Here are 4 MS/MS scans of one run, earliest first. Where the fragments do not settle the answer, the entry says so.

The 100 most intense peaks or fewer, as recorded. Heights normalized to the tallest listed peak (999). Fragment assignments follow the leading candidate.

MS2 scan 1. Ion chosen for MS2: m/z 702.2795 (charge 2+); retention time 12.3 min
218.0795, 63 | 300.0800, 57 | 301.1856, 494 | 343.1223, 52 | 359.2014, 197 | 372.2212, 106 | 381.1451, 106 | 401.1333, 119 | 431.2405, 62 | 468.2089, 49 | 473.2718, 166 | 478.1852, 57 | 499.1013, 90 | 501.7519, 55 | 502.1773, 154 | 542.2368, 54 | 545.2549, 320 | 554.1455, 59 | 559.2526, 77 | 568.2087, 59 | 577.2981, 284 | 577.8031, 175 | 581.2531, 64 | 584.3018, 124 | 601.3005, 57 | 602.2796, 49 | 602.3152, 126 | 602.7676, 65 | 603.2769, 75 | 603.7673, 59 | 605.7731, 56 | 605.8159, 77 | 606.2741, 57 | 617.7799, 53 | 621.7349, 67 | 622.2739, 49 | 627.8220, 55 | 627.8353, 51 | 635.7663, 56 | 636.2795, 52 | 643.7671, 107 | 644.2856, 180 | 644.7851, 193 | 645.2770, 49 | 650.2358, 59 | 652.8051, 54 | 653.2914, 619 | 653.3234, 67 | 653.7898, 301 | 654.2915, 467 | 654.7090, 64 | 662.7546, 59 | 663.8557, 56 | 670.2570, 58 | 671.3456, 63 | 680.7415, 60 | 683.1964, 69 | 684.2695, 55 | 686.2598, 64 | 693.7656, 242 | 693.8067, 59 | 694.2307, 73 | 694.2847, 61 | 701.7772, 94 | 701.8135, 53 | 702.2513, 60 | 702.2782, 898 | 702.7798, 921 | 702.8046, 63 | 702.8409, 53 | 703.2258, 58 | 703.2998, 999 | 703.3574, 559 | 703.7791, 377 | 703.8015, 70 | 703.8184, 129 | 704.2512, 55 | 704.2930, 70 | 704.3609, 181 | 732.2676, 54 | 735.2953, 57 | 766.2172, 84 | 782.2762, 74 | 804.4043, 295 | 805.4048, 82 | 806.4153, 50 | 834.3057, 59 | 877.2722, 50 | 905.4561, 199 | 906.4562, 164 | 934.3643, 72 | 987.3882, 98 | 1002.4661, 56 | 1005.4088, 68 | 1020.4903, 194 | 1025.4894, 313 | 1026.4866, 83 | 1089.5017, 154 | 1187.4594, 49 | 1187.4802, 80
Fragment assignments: 301.1856 y3 | 372.2212 y4 | 401.1333 b4-H3PO4 | 473.2718 y5 | 499.1013 b4 | 502.1773 b5-H3PO4 | 545.2549 y11-H3PO4++ | 584.3018 y6-H2O | 602.3152 y6 | 602.7676 y12-H3PO4++ | 653.2914 precursor-H3PO4++ | 653.7898 precursor-H3PO4++ 13C | 654.2915 precursor-H3PO4++ 13C2 | 683.1964 b6-H2O | 693.7656 precursor-NH3++ | 702.2782 precursor++ | 702.7798 precursor++ 13C | 804.4043 y8 | 805.4048 y8 13C | 806.4153 y8 13C2 | 905.4561 y9 | 906.4562 y9 13C | 934.3643 b9-H3PO4 | 1002.4661 y10-H2O | 1005.4088 b10-H3PO4 | 1020.4903 y10 | 1089.5017 y11-H3PO4 | 1187.4802 y11
Call: TDS[Phospho]DTTTETAPGK (confidence 0.99)
Elemental formula: C52H87N14O29P

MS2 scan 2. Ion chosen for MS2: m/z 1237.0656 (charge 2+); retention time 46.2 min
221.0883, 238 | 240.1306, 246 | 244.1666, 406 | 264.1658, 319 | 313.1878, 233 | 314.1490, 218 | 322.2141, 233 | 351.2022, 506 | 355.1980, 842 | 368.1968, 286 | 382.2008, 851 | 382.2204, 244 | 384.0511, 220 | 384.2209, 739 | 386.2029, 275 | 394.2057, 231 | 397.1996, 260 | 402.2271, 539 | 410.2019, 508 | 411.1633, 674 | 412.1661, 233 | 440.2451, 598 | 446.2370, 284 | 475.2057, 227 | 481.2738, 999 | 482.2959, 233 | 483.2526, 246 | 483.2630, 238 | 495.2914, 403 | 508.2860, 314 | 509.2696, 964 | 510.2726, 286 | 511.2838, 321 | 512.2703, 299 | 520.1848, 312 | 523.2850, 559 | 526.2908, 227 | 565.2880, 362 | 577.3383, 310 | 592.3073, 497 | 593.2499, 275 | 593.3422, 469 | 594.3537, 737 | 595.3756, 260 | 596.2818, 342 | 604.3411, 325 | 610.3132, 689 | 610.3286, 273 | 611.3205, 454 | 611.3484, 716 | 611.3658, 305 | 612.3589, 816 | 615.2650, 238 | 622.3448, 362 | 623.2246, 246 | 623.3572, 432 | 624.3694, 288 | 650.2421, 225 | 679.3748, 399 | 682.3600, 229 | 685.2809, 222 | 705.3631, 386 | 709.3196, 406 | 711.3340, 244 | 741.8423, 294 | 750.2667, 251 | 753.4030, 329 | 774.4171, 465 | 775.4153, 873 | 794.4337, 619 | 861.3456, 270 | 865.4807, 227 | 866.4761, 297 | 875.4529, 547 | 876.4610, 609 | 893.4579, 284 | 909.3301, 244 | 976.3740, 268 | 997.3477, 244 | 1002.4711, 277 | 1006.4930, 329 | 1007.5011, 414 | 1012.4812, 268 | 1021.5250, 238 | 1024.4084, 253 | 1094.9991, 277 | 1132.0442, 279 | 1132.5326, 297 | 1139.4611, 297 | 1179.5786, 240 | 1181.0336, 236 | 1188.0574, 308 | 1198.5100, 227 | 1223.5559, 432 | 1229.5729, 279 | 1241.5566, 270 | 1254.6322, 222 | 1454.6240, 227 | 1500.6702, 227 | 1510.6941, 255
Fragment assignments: 244.1666 y2 | 313.1878 y3-H3PO4 | 355.1980 b4 | 384.2209 y4-H3PO4 | 410.2019 internal PGSPA | 411.1633 y3 | 412.1661 y3 13C | 495.2914 a6 | 509.2696 internal PGSPAV | 510.2726 internal PGSPAV 13C | 511.2838 internal PAVTAA | 523.2850 b6 | 604.3411 b7-H2O | 611.3484 y7-H3PO4 | 622.3448 b7 | 709.3196 y7 | 774.4171 y8-H3PO4 | 794.4337 b9 | 865.4807 b10 | 875.4529 y9-H3PO4 | 876.4610 y9-H3PO4 13C | 1006.4930 y10-H3PO4 | 1007.5011 y10-H3PO4 13C | 1021.5250 b12-H2O | 1188.0574 precursor-H3PO4++ | 1254.6322 b14 | 1500.6702 b16 | 1510.6941 y15-H3PO4
Call: IPGSPAVTAASSNTDMTYGGLAS[Phospho]PK (confidence 0.99)
Elemental formula: C102H166N27O40PS

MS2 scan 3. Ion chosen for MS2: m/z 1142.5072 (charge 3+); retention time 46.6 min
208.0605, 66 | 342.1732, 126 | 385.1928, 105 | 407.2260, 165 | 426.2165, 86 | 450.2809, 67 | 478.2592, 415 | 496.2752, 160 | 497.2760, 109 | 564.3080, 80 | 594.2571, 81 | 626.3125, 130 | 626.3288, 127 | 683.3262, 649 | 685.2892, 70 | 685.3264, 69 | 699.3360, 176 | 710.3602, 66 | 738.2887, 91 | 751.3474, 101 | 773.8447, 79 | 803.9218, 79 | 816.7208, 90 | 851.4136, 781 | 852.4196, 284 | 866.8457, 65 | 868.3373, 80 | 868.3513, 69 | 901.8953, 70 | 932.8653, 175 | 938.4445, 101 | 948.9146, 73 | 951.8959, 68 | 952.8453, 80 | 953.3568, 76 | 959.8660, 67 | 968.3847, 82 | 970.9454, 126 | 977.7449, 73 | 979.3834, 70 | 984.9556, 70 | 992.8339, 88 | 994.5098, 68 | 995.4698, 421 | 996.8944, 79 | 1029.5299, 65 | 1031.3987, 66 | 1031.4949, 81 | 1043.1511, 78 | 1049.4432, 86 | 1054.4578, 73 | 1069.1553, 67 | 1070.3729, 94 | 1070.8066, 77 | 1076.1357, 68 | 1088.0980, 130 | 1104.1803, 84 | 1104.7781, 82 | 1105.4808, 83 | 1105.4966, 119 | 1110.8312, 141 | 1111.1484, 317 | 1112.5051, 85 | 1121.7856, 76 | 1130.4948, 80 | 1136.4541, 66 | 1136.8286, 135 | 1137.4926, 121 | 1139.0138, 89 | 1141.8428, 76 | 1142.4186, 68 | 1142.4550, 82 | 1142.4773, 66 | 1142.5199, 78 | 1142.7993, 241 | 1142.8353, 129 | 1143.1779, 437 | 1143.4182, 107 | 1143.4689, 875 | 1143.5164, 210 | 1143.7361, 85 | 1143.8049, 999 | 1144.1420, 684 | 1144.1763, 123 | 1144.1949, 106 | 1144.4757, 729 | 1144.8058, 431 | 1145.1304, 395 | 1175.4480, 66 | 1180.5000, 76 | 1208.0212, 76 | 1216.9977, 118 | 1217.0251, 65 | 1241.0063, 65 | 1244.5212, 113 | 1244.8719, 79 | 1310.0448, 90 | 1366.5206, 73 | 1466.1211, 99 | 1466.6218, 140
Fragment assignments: 342.1732 y6++ | 407.2260 b4-H2O | 426.2165 y8++ | 478.2592 b5-H2O | 496.2752 b5 | 497.2760 b5 13C | 683.3262 y6 | 851.4136 y8 | 852.4196 y8 13C | 938.4445 y9 | 995.4698 y10 | 1105.4808 y32+++ | 1136.8286 precursor-NH3+++ | 1180.5000 b22++ | 1216.9977 y22++ | 1244.5212 b24++
Call: [Gln->pyro-Glu]-QVLTAPGSAGQPRS[Phospho]EDEDSLEEAGSPAPGPC[Carbamidomethyl]PR (confidence 0.25); [Gln->pyro-Glu]-QVLTAPGSAGQPRSEDEDS[Phospho]LEEAGSPAPGPC[Carbamidomethyl]PR (confidence 0.20); [Gln->pyro-Glu]-QVLTAPGS[Phospho]AGQPRSEDEDSLEEAGSPAPGPC[Carbamidomethyl]PR (confidence 0.10); other (confidence 0.45)
Same sequence; the site is what is uncertain.

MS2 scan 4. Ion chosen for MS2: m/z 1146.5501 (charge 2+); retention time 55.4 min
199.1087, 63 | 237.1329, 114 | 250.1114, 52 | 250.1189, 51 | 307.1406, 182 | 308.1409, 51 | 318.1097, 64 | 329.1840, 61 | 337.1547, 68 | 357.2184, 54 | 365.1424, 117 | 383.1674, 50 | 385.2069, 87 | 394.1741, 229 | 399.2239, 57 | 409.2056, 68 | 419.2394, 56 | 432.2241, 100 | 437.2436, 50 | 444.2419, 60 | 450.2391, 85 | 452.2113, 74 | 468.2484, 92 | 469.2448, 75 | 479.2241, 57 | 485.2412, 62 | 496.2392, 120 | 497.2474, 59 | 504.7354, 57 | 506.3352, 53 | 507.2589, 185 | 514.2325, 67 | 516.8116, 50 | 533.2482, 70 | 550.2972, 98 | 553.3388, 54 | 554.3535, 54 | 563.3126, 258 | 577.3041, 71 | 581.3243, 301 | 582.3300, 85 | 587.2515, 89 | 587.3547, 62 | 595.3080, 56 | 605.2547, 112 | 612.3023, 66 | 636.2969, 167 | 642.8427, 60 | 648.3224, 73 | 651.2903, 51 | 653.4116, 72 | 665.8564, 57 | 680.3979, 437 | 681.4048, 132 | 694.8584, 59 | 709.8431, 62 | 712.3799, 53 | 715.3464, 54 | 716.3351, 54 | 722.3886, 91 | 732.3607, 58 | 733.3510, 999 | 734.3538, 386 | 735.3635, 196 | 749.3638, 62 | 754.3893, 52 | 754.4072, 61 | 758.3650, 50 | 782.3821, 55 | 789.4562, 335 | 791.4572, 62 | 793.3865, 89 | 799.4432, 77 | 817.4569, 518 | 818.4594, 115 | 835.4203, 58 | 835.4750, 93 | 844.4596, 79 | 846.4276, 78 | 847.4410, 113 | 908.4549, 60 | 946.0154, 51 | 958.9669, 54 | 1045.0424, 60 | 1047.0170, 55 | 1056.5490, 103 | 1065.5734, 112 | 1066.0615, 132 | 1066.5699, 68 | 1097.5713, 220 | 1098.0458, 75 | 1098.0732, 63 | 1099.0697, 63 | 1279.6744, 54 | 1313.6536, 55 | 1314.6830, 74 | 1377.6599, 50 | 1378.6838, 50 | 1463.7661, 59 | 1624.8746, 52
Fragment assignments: 307.1406 y2 | 308.1409 y2 13C | 394.1741 y3 | 399.2239 b4 | 468.2484 b5-H3PO4 | 507.2589 y4 | 581.3243 b6-H3PO4 | 582.3300 b6-H3PO4 13C | 636.2969 y5 | 680.3979 b7-H3PO4 | 681.4048 b7-H3PO4 13C | 715.3464 y6-H2O | 716.3351 y6-NH3 | 733.3510 y6 | 734.3538 y6 13C | 735.3635 y6 13C2 | 749.3638 y13-NH3++ | 817.4569 b8-H3PO4 | 818.4594 b8-H3PO4 13C | 846.4276 y7 | 1097.5713 precursor-H3PO4++ | 1098.0732 precursor-H3PO4++ 13C | 1377.6599 y12
Call: LSPTS[Phospho]LVHPVM[Oxidation]STLPELSC[Carbamidomethyl]K (confidence 0.55); LS[Phospho]PTSLVHPVM[Oxidation]STLPELSC[Carbamidomethyl]K (confidence 0.35); LSPT[Phospho]SLVHPVM[Oxidation]STLPELSC[Carbamidomethyl]K (confidence 0.05)
Same sequence; the site is what is uncertain.

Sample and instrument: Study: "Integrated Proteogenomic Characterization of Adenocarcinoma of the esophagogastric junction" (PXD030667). This one is from Homo sapiens. Digestion: trypsin. Spectrometer: autoflex.